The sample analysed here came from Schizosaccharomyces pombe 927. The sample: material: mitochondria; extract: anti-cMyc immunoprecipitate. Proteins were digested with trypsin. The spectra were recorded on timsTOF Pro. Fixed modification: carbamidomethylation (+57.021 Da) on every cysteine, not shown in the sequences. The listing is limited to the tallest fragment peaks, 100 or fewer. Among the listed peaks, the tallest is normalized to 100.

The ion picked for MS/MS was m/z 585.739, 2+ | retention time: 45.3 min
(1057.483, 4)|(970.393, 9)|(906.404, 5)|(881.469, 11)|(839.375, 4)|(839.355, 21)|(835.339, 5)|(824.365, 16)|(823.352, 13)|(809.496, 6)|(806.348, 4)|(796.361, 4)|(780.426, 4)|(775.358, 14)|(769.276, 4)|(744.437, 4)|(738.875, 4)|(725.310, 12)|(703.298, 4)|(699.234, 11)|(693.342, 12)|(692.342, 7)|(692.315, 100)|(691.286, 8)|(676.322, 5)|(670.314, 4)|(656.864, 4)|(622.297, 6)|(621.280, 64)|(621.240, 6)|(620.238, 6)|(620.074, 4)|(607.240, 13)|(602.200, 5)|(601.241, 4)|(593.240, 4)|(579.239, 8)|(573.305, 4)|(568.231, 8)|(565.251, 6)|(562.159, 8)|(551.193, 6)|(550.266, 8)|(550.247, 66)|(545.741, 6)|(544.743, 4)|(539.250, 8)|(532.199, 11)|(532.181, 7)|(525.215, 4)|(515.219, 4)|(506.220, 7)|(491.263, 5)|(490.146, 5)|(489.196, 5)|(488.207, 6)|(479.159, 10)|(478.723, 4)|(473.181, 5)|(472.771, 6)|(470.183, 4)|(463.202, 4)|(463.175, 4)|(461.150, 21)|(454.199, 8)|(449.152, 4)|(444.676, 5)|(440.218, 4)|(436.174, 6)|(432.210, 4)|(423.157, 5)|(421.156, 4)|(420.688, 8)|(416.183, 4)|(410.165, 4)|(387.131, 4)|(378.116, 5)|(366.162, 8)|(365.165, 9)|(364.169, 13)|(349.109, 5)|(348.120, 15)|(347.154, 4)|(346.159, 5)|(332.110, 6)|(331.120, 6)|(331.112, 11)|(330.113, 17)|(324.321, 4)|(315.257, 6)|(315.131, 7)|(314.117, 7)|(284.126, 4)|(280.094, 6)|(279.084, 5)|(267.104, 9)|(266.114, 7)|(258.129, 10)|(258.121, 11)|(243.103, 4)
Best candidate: EAM(+15.99)MAAWCGK, 0.95
Mods: oxidation on M3
Chemical formula: C48H75N13O15S3
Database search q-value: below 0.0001
Protein match: Dihydrolipoyl dehydrogenase, mitochondrial (dld1, O00087)
Residues: 498-507
Order not fixed by the main ion series: E1-A2, C8-K10
Peak labels: 284.126 is b3-CH4SO, 330.113 is b3-H2O, 348.120 is b3, 364.169 is y3, 421.156 is int AM(+15.99)MA, 461.150 is b4-H2O, 479.159 is b4, 532.181 is b5-H2O, 550.247 is y4, 593.240 is a6, 621.240 is b6, 621.280 is y5, 692.315 is y6, 806.348 is y7-NH3, 823.352 is y7, 970.393 is y8